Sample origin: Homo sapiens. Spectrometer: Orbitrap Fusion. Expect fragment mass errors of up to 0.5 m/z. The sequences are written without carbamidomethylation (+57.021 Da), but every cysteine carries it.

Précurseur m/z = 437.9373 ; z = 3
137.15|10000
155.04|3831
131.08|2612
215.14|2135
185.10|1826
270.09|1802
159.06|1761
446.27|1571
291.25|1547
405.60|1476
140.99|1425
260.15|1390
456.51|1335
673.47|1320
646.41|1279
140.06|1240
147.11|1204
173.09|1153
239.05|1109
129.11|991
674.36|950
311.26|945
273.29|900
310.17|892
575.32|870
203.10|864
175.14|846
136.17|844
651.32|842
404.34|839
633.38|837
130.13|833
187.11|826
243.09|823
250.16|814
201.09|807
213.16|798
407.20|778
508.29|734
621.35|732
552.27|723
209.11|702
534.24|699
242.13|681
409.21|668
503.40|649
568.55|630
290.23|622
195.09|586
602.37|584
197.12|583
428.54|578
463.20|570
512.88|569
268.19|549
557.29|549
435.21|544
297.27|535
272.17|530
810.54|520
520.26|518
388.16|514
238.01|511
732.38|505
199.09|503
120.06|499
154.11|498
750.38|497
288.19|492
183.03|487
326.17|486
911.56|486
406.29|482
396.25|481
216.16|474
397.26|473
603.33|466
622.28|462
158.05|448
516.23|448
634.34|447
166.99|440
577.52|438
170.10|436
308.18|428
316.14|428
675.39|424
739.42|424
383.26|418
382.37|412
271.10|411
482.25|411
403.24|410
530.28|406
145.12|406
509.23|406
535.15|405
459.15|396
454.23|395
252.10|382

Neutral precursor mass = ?
1310.790 Da, obtained as 3 × (m/z − 1.00728).

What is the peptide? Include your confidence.
GTEITHAVVIK(+8)K(+8) (confident)

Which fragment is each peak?
137.15 -> y1-H2O, 155.04 -> y1, 131.08 -> a2, 270.09 -> b3-H2O, 159.06 -> b2, 291.25 -> y2, 405.60 -> b8²⁺ or y7²⁺, 140.99 -> b2-H2O, 260.15 -> a3, 456.51 -> y8²⁺, 673.47 -> y6, 311.26 -> b6-H2O²⁺, 273.29 -> y2-H2O, 404.34 -> y3, 503.40 -> y4, 602.37 -> y5, 810.54 -> y7, 288.19 -> b3, 911.56 -> y8

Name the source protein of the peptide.
Eukaryotic translation initiation factor 3 subunit C-like protein (EIF3CL, B5ME19), residues 322 to 333 (shared; other genes: 1).